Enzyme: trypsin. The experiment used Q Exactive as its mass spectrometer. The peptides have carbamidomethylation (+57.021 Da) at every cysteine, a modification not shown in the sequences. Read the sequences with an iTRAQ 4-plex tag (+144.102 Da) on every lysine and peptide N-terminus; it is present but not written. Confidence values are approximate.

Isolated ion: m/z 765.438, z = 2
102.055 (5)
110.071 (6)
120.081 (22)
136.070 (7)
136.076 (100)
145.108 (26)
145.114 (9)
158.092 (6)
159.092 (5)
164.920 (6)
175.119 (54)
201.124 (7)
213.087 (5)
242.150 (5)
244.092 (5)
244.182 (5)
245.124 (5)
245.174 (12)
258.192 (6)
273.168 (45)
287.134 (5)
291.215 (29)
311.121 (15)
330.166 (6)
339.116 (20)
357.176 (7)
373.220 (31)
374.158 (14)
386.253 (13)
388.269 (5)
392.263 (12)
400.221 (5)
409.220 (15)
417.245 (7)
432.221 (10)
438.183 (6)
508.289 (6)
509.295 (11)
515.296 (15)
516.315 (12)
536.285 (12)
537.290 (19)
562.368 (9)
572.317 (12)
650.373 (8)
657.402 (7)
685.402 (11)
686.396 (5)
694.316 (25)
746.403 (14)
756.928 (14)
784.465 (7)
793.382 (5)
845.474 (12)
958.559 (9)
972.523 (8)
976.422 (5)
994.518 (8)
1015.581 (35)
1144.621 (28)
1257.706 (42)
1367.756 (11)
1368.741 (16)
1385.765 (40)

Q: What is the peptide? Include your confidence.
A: QIEGLVTEVLER [confident, 99%]

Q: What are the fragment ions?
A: 102.055 -> imm(E), 145.108 -> tag ion, 158.092 -> y1-17, 175.119 -> y1, 245.174 -> a1, 273.168 -> b1, 287.134 -> y2-17, 330.166 -> int VTE, 386.253 -> b2, 400.221 -> y3-17, 417.245 -> y3, 508.289 -> y9^2+, 515.296 -> b3, 516.315 -> y4, 572.317 -> b4, 657.402 -> a5, 685.402 -> b5, 746.403 -> y6, 756.928 -> prec-17^2+, 784.465 -> b6, 845.474 -> y7, 958.559 -> y8, 1015.581 -> y9, 1144.621 -> y10, 1257.706 -> y11